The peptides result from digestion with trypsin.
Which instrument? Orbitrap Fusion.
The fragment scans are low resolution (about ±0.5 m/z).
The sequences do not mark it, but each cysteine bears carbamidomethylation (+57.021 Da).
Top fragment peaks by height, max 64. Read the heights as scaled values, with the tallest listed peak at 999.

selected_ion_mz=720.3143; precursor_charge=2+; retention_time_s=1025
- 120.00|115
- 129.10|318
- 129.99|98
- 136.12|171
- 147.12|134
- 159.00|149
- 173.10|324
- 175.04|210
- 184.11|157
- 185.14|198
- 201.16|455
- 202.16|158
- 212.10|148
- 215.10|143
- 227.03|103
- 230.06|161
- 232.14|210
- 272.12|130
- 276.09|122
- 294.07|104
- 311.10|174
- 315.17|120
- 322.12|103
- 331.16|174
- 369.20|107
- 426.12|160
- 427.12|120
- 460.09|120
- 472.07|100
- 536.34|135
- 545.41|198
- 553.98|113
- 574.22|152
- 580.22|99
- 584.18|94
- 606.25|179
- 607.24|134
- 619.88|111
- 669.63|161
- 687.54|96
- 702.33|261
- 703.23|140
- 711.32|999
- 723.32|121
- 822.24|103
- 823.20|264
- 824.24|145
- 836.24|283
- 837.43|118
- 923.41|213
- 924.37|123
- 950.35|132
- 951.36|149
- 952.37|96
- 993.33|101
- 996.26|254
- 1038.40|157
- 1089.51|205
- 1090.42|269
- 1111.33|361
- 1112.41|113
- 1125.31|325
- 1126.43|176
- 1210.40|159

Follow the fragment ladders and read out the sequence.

At charge 2+, a precursor m/z of 720.3143 gives a neutral mass of 1438.614 Da.

The y ions, taken from the C-terminus, build up from water plus a proton (19.018):
y1 175.04: +156.02 = R
y2 232.14: +57.10 = G
y3 331.16: +99.02 = V
y4 460.09: +128.93 = E
y5 574.22: +114.13 = N
y7 836.24: +262.02 = a mass that would fit D + F, or D + M(+15.99), or M + M, or V + Y
y8 996.26: +160.02 = C(+57.02)
y9 1111.33: +115.07 = D
y10 1210.40: +99.07 = V
From the last y ion up to MH+: 229.22 = a mass that would fit D + N, or K/Q + T

Combined: [229.22 Da]VDC[262.02 Da]NEVGR. These steps give only the mass of each gap.

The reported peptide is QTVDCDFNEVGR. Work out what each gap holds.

- QT: calculated 229.106, observed 229.22
- DF: calculated 262.095, observed 262.02
Its calculated mass is 1438.615 Da, and the precursor gives 1438.614.

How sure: very strong
Assignments:
711.32  precursor-H2O++
1111.33  y9
836.24  y7
996.26  y8
232.14  y2
175.04  y1
311.10  b3-H2O
331.16  y3
230.06  b2
426.12  b4-H2O
1210.40  y10
574.22  y5
212.10  b2-H2O
460.09  y4
837.43  y7 isotope
120.00  imm F
1112.41  y9 isotope